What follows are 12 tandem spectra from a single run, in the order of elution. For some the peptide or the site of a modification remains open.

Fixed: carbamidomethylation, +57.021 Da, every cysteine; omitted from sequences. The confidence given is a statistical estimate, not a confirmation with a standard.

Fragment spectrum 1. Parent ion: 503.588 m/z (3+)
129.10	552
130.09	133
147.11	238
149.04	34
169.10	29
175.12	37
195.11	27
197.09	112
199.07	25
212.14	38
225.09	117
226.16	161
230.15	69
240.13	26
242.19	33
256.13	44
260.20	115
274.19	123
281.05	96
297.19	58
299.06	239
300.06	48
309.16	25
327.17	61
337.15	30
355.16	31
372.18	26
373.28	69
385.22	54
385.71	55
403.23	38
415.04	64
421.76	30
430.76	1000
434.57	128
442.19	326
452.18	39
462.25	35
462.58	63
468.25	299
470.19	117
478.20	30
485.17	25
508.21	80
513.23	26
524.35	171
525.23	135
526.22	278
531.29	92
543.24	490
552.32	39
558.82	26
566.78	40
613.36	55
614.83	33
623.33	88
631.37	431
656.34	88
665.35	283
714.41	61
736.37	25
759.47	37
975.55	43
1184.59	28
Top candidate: [Acetyl]-M[Oxidation]SEKDTKEEILK 0.99
Peak identities:
| m/z | ion |
|---|---|
| 129.10 | y1-H2O |
| 130.09 | y1-NH3 |
| 147.11 | y1 |
| 242.19 | y2-H2O |
| 260.20 | y2 |
| 372.18 | internal EEI |
| 373.28 | y3 |
| 421.76 | y7-H2O^2 |
| 430.76 | y7^2 |
| 552.32 | y9^2 |
| 613.36 | y5-H2O |
| 631.37 | y5 |
| 759.47 | y6 |
| 975.55 | y8 |

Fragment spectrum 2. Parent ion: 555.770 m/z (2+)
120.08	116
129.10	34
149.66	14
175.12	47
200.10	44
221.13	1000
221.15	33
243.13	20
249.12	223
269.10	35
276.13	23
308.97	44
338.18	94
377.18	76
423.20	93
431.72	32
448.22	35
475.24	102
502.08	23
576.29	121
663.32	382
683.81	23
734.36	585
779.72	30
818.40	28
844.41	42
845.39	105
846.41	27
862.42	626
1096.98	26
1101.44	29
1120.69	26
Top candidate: TFQASTHYR 0.99
Peak identities:
| m/z | ion |
|---|---|
| 120.08 | Imm-F |
| 175.12 | y1 |
| 200.10 | internal QA |
| 221.13 | a2 |
| 249.12 | b2 |
| 276.13 | internal FQ |
| 338.18 | y2 |
| 377.18 | b3 |
| 423.20 | y7-NH3^2 |
| 431.72 | y7^2 |
| 448.22 | b4 |
| 475.24 | y3 |
| 576.29 | y4 |
| 663.32 | y5 |
| 734.36 | y6 |
| 844.41 | y7-H2O |
| 845.39 | y7-NH3 |
| 862.42 | y7 |

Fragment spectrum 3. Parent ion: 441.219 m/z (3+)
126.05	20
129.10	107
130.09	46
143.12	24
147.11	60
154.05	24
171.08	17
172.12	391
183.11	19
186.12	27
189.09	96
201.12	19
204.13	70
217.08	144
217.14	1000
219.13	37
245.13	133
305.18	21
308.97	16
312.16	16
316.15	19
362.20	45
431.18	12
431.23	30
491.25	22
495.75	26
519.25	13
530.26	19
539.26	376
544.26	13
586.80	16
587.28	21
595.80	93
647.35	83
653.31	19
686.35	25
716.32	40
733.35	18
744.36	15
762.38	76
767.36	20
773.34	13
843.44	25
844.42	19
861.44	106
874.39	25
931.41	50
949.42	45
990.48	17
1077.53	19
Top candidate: MISEVDREGTGK 0.99
Peak identities:
| m/z | ion |
|---|---|
| 129.10 | y1-H2O |
| 130.09 | y1-NH3 |
| 147.11 | y1 |
| 183.11 | internal IS-H2O |
| 186.12 | y2-H2O |
| 189.09 | internal SE-CO |
| 201.12 | internal IS |
| 204.13 | y2 |
| 217.08 | internal SE |
| 217.14 | a2 |
| 245.13 | b2 |
| 305.18 | y3 |
| 316.15 | internal SEV |
| 362.20 | y4 |
| 431.18 | internal SEVD |
| 431.23 | y8^2 |
| 491.25 | y5 |
| 495.75 | y9^2 |
| 530.26 | y10-H2O^2 |
| 539.26 | y10^2 |
| 586.80 | y11-H2O^2 |
| 595.80 | y11^2 |
| 647.35 | y6 |
| 744.36 | y7-H2O |
| 762.38 | y7 |
| 843.44 | y8-H2O |
| 844.42 | y8-NH3 |
| 861.44 | y8 |
| 990.48 | y9 |
| 1077.53 | y10 |

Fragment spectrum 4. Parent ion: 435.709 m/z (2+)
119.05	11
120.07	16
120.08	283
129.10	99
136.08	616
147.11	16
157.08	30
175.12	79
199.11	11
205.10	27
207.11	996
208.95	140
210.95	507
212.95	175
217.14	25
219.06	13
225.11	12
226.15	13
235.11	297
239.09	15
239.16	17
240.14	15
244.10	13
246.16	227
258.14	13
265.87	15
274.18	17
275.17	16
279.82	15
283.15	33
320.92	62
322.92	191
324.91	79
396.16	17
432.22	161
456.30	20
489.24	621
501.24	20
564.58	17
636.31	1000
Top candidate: AYFGGEAR 0.98
Peak identities:
| m/z | ion |
|---|---|
| 120.08 | Imm-F |
| 136.08 | Imm-Y |
| 175.12 | y1 |
| 205.10 | internal FG |
| 207.11 | a2 |
| 235.11 | b2 |
| 246.16 | y2 |
| 432.22 | y4 |
| 489.24 | y5 |
| 636.31 | y6 |

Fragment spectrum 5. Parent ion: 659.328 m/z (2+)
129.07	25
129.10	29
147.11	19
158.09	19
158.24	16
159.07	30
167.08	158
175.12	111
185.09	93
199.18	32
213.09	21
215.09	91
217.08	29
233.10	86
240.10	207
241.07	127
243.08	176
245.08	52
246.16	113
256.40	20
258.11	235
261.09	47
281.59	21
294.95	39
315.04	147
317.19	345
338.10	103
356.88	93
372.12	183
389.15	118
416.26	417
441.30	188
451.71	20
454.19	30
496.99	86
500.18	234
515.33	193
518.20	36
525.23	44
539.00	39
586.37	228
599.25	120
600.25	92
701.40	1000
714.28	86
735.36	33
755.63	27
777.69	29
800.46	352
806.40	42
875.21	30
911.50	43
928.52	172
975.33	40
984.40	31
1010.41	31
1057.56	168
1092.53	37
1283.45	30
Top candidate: EMEQVDAVVAAR 0.99
Peak identities:
| m/z | ion |
|---|---|
| 158.09 | y1-NH3 |
| 175.12 | y1 |
| 233.10 | a2 |
| 240.10 | internal EQ-H2O |
| 243.08 | b2-H2O |
| 246.16 | y2 |
| 258.11 | internal EQ |
| 261.09 | b2 |
| 317.19 | y3 |
| 372.12 | b3-H2O |
| 389.15 | internal MEQ |
| 416.26 | y4 |
| 500.18 | b4-H2O |
| 515.33 | y5 |
| 586.37 | y6 |
| 599.25 | b5-H2O |
| 701.40 | y7 |
| 714.28 | b6-H2O |
| 800.46 | y8 |
| 911.50 | y9-NH3 |
| 928.52 | y9 |
| 1057.56 | y10 |

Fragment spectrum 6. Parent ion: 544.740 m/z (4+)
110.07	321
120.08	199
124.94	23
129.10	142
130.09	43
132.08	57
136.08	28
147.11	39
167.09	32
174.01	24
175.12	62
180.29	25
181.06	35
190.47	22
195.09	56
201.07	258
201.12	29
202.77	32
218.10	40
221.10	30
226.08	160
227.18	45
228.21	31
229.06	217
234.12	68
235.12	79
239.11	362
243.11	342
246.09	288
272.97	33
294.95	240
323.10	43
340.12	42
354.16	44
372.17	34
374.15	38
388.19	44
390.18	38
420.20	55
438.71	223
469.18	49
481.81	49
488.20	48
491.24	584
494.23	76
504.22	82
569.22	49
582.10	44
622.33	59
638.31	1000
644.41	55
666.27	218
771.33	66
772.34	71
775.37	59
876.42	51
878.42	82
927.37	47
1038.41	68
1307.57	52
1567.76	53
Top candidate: MNQNFPHGGAMDTHFANMR 0.99
Peak identities:
| m/z | ion |
|---|---|
| 110.07 | Imm-H |
| 120.08 | Imm-F |
| 167.09 | internal HG-CO |
| 175.12 | y1 |
| 195.09 | internal HG |
| 218.10 | a2 |
| 221.10 | internal TH-H2O |
| 229.06 | b2-NH3 |
| 235.12 | internal PH |
| 239.11 | internal TH |
| 243.11 | internal NQ |
| 246.09 | b2 |
| 374.15 | b3 |
| 388.19 | y6^2 |
| 420.20 | y3 |
| 438.71 | y7^2 |
| 491.24 | y4 |
| 504.22 | internal NQNF |
| 638.31 | y5 |
| 771.33 | y14^2 |
| 775.37 | y6 |
| 876.42 | y7 |
| 927.37 | b17-NH3^2 |
| 1307.57 | y12 |

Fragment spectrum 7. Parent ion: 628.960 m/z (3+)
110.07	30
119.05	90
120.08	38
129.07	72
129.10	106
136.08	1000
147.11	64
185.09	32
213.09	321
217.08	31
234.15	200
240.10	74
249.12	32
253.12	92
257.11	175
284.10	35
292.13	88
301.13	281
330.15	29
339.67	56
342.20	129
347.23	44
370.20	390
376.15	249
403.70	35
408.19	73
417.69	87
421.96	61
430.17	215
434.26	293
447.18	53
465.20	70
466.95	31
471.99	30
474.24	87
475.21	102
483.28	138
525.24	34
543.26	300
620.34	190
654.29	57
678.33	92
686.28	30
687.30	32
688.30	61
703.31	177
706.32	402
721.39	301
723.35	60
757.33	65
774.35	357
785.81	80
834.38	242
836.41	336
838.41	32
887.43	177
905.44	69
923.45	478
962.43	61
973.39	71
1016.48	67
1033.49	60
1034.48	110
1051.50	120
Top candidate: YHELYQQSDTWSLSK 0.90
Peak identities:
| m/z | ion |
|---|---|
| 110.07 | Imm-H |
| 129.10 | y1-H2O |
| 136.08 | Imm-Y |
| 147.11 | y1 |
| 217.08 | internal DT |
| 234.15 | y2 |
| 292.13 | internal YQ |
| 301.13 | b2 |
| 347.23 | y3 |
| 417.69 | b6^2 |
| 430.17 | b3 |
| 434.26 | y4 |
| 525.24 | b8^2 |
| 543.26 | b4 |
| 620.34 | y5 |
| 678.33 | a5 |
| 688.30 | b5-H2O |
| 706.32 | b5 |
| 721.39 | y6 |
| 834.38 | b6 |
| 836.41 | y7 |
| 905.44 | y8-H2O |
| 923.45 | y8 |
| 962.43 | b7 |
| 1033.49 | y9-H2O |
| 1034.48 | y9-NH3 |
| 1051.50 | y9 |

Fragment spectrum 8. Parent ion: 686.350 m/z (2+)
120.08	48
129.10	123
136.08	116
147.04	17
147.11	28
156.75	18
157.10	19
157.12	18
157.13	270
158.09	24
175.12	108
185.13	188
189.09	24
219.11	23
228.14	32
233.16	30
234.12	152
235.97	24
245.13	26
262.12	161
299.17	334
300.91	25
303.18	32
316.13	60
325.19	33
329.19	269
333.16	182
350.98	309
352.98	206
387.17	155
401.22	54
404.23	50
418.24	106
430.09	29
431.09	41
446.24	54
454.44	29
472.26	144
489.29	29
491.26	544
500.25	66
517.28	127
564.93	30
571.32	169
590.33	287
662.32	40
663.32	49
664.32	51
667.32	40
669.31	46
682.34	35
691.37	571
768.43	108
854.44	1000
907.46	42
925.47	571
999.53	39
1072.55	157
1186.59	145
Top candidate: ALNFAYTVSTQR at M+1 0.90
Peak identities:
| m/z | ion |
|---|---|
| 120.08 | Imm-F |
| 136.08 | Imm-Y |
| 157.13 | a2 |
| 158.09 | y1-NH3 |
| 175.12 | y1 |
| 185.13 | b2 |
| 189.09 | internal ST |
| 219.11 | internal FA |
| 228.14 | internal LN |
| 234.12 | internal NF-CO |
| 262.12 | internal NF |
| 299.17 | b3 |
| 303.18 | y2 |
| 333.16 | internal NFA |
| 404.23 | y3 |
| 418.24 | a4 |
| 446.24 | b4 |
| 491.26 | y4 |
| 500.25 | b5-NH3 |
| 517.28 | b5 |
| 590.33 | y5 |
| 663.32 | b6-NH3 |
| 664.32 | b6-NH3 M+1 |
| 691.37 | y6 |
| 854.44 | y7 |
| 907.46 | y8-H2O |
| 925.47 | y8 |
| 1072.55 | y9 |
| 1186.59 | y10 |

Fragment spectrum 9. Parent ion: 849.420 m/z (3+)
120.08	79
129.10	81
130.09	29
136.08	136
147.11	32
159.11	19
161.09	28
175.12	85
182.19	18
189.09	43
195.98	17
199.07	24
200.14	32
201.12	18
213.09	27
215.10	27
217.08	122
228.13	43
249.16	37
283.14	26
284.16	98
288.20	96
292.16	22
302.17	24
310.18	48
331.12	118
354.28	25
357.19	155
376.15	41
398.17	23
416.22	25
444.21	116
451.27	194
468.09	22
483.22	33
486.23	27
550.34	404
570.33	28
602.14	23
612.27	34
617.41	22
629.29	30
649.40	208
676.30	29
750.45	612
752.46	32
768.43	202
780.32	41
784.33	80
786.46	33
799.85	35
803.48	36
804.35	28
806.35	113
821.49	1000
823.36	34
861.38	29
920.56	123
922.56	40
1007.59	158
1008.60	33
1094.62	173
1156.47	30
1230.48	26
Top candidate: SENLGQ[Deamidated]GDKPDYFSSVATVVYLR 0.55 or SENLGQGDKPDYFSSVATVVYLR at M+1 0.45
The extra dalton could be deamidation or an isotope peak.
Peak identities for the leading candidate:
| m/z | ion |
|---|---|
| 120.08 | Imm-F |
| 136.08 | Imm-Y |
| 175.12 | y1 |
| 189.09 | a2 |
| 199.07 | b2-H2O |
| 200.14 | internal NL-CO |
| 201.12 | internal TV |
| 213.09 | internal PD |
| 217.08 | b2 |
| 228.13 | internal NL |
| 288.20 | y2 |
| 331.12 | b3 |
| 376.15 | internal PDY |
| 416.22 | a4 |
| 444.21 | b4 |
| 451.27 | y3 |
| 483.22 | b5-H2O |
| 550.34 | y4 |
| 649.40 | y5 |
| 750.45 | y6 |
| 803.48 | y7-H2O |
| 821.49 | y7 |
| 920.56 | y8 |
| 1007.59 | y9 |
| 1094.62 | y10 |

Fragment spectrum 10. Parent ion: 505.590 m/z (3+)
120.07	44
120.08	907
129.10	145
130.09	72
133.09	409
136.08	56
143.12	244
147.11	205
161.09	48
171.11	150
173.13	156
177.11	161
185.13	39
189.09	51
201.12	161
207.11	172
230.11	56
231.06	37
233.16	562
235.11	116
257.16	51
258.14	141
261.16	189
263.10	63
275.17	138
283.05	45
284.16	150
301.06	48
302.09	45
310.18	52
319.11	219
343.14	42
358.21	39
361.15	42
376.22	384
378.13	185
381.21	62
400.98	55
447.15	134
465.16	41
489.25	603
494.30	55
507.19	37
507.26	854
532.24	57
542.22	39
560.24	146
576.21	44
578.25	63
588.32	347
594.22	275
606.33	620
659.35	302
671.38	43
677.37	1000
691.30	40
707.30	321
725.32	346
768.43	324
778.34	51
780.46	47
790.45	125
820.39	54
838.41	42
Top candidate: ISFN[Deamidated]DFLAVMTQK 0.99
Peak identities:
| m/z | ion |
|---|---|
| 120.08 | Imm-F |
| 129.10 | y1-H2O |
| 130.09 | y1-NH3 |
| 143.12 | internal AV-CO |
| 147.11 | y1 |
| 171.11 | internal AV |
| 173.13 | a2 |
| 185.13 | internal LA |
| 201.12 | b2 |
| 207.11 | internal SF-CO |
| 230.11 | internal TQ |
| 231.06 | internal N[Deamidated]D |
| 233.16 | internal FL-CO |
| 235.11 | internal SF |
| 257.16 | y2-H2O |
| 258.14 | y2-NH3 |
| 261.16 | internal FL |
| 263.10 | internal FN[Deamidated] |
| 275.17 | y2 |
| 358.21 | y3-H2O |
| 376.22 | y3 |
| 378.13 | internal FN[Deamidated]D |
| 465.16 | internal SFN[Deamidated]D |
| 489.25 | y4-H2O |
| 507.26 | y4 |
| 560.24 | b5-H2O |
| 578.25 | b5 |
| 588.32 | y5-H2O |
| 606.33 | y5 |
| 659.35 | y6-H2O |
| 677.37 | y6 |
| 707.30 | b6-H2O |
| 725.32 | b6 |
| 790.45 | y7 |
| 820.39 | b7-H2O |
| 838.41 | b7 |

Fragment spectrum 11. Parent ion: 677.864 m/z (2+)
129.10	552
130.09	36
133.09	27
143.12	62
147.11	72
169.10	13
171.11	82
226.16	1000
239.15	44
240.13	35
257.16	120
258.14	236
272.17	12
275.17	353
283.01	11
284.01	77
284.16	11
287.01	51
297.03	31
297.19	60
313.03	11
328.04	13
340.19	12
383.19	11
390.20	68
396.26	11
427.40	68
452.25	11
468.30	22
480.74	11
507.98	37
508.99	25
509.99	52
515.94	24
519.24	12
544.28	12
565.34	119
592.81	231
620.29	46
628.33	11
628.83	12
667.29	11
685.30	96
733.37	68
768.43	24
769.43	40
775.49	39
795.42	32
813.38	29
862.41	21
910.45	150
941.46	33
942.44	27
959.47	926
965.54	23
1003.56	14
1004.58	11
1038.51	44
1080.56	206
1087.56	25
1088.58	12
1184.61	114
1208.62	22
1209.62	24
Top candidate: VAPKPELTEDQK 0.99
Peak identities:
| m/z | ion |
|---|---|
| 129.10 | y1-H2O |
| 130.09 | y1-NH3 |
| 143.12 | a2 |
| 147.11 | y1 |
| 169.10 | internal AP |
| 171.11 | b2 |
| 226.16 | internal PK |
| 257.16 | y2-H2O |
| 258.14 | y2-NH3 |
| 275.17 | y2 |
| 297.19 | internal APK |
| 340.19 | internal PEL |
| 390.20 | y3 |
| 396.26 | b4 |
| 452.25 | internal PKPE |
| 519.24 | y4 |
| 544.28 | y9^2 |
| 592.81 | y10^2 |
| 620.29 | y5 |
| 628.33 | y11^2 |
| 628.83 | y11^2 M+1 |
| 685.30 | internal PELTED |
| 733.37 | y6 |
| 862.41 | y7 |
| 941.46 | y8-H2O |
| 942.44 | y8-NH3 |
| 959.47 | y8 |
| 965.54 | b9 |
| 1080.56 | b10 |
| 1087.56 | y9 |
| 1184.61 | y10 |
| 1208.62 | b11 |
| 1209.62 | b11 M+1 |

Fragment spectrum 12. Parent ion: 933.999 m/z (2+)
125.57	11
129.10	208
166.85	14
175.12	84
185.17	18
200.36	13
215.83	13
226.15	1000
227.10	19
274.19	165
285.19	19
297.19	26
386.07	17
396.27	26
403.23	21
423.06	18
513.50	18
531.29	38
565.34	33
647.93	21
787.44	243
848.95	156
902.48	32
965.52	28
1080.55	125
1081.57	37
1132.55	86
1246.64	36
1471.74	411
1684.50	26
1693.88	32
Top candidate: VAPKPELTEDQKQEVR 0.99
Peak identities:
| m/z | ion |
|---|---|
| 175.12 | y1 |
| 226.15 | internal PK |
| 227.10 | internal PE |
| 274.19 | y2 |
| 297.19 | internal APK |
| 396.27 | b4 |
| 403.23 | y3 |
| 531.29 | y4 |
| 565.34 | internal PKPEL |
| 787.44 | y6 |
| 848.95 | y14^2 |
| 902.48 | y7 |
| 965.52 | b9 |
| 1080.55 | b10 |
| 1132.55 | y9 |
| 1471.74 | y12 |

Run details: Sample species: Homo sapiens. Protease: trypsin. Acquired with HCD fragmentation.